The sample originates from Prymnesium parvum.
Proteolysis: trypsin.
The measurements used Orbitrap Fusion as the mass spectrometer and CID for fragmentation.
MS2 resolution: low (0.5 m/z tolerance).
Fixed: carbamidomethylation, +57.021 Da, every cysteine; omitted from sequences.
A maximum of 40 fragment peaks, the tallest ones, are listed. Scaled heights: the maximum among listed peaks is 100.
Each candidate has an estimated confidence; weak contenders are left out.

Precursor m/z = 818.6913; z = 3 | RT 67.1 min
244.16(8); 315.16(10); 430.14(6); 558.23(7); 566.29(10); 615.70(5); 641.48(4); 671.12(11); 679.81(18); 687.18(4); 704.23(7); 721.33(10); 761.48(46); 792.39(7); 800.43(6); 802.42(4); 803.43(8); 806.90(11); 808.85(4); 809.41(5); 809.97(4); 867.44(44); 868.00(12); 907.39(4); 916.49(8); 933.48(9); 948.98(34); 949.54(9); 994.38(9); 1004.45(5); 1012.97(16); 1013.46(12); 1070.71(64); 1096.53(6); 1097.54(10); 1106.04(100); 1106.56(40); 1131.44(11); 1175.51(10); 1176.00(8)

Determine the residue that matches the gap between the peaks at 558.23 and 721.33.
For a gap of 163.10, the match is tyrosine (Y), with residue mass 163.06.

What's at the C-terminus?
Residue: arginine (R).

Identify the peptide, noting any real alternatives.
NEADQYVLYQVHSDNSQCAGR (prob. 99%)

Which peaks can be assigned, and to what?
1106.04 y19++
1070.71 y18++
761.48 y13++
867.44 y15++
948.98 y16++
679.81 y12++
1012.97 y17++
1131.44 y10
721.33 b6
315.16 b3
566.29 y10++
994.38 y9
933.48 b8
916.49 b8-NH3
803.43 b7-NH3
244.16 b2
704.23 b6-NH3
792.39 y7
558.23 b5
1096.53 b9
430.14 b4
615.70 y11++
808.85 y14-H2O++
907.39 y8
802.42 b7-H2O

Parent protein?
Amine oxidase (AB1Y20_009129, A0AB34JZH2), residues 214 to 234.

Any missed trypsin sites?
No site was missed.

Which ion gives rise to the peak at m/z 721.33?
m/z 721.33 is labelled b6, which refers to the first 6 residues (NEADQY), charge 1+.

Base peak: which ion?
The peak at m/z 1106.04 belongs to y19++, i.e. the last 19 residues (ADQYVLYQVHSDNSQCAGR), charge 2+.